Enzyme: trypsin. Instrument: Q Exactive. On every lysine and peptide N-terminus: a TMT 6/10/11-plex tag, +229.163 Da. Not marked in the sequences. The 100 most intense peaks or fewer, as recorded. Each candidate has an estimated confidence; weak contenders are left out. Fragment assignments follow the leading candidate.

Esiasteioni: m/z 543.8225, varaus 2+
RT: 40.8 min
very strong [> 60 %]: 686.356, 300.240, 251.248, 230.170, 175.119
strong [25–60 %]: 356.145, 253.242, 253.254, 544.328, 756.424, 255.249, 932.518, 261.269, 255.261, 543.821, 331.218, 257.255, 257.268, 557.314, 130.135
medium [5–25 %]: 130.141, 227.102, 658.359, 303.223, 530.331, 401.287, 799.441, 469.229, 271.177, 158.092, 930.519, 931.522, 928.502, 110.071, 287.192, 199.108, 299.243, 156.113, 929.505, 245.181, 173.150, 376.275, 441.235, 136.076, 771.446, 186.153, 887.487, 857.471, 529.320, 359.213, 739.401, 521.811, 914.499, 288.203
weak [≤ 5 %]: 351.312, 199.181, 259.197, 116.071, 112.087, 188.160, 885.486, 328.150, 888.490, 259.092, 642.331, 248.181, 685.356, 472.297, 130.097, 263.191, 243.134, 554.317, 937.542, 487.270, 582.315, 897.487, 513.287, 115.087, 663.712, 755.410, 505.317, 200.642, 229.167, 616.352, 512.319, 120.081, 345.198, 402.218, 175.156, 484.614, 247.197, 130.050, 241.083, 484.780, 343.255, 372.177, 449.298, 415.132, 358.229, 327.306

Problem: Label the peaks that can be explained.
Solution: 175.119: y1 +R, 288.203: y2 +L, 401.287: y3 +I, 530.331: y4 +E, 756.424: y6 +PE, 331.218: b1 +T, 557.314: b3 +PE, 686.356: b4 +E, 799.441: b5 +I, 158.092: y1-NH3, 271.177: y2-NH3, 512.319: y4-H2O, 739.401: y6-NH3, 303.223: a1, 529.320: a3, 658.359: a4, 771.446: a5, 543.821: parent^2, 356.145: int(PEE), 372.177: int(EEI), 469.229: int(PEEI), 582.315: int(PEEIL), 112.087: R-NH3 immonium, 230.170: tag ion, 130.135: reporter, 130.141: reporter

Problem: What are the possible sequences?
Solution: TPEEILR - 90%

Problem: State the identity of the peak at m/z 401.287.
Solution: It is y3 at m/z 401.287: the last 3 residues (ILR), charge 1+.